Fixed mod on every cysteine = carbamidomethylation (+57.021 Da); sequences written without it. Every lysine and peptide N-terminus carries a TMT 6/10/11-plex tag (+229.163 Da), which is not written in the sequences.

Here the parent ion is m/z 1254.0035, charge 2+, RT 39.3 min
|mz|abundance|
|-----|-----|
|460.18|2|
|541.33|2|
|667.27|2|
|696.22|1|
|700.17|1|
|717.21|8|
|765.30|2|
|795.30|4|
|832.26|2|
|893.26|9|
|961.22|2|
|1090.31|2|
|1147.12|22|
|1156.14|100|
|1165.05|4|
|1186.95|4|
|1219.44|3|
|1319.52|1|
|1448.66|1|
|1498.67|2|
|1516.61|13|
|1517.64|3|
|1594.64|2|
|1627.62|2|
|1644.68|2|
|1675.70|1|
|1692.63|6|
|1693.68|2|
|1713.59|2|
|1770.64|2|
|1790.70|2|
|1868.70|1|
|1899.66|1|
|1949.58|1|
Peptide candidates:
#1 LS(ph)EGS(ph)QPAEEEEDQETPSR 99%
Modified residues: phosphorylation on S2 and phosphorylation on S5 | Error: -2.6 ppm | Bonds covered: 8 of 18 | Source protein: Apoptotic chromatin condensation inducer in the nucleus (ACIN1, Q9UKV3) | Protein positions: 239-257 | Species: Homo sapiens | Neutral mass: 2505.992 Da | Order not fixed by the main ion series: L1-G4, P7-E9, Q14-E15, T16-R19
Ions assigned: y4 at 460.18 | b3-H3PO4 at 541.33 | b4 at 696.22 | y6 at 717.21 | b5-H3PO4 at 765.30 | y7 at 832.26 | b6-H3PO4 at 893.26 | y9 at 1090.31 | y10 at 1219.44 | b10-H3PO4 at 1319.52 | b11-H3PO4 at 1448.66 | y13 at 1516.61 | y13 13C at 1517.64 | y14 at 1644.68 | b13-H3PO4 at 1692.63 | b13-H3PO4 13C at 1693.68 | y15-H3PO4 at 1713.59 | y16-H3PO4 at 1770.64 | y17-H3PO4 at 1899.66 | b15-H3PO4 at 1949.58

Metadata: The material is from Homo sapiens. The sample: strain: HEK293T; material: cells; extract: phosphopeptide enrichment (Fe-NTA); fraction: 1. Proteins were cut into peptides with trypsin. Instrument = Orbitrap Fusion Lumos; fragmentation = CID. Fragments were measured at unit resolution, so match them within 0.5 m/z.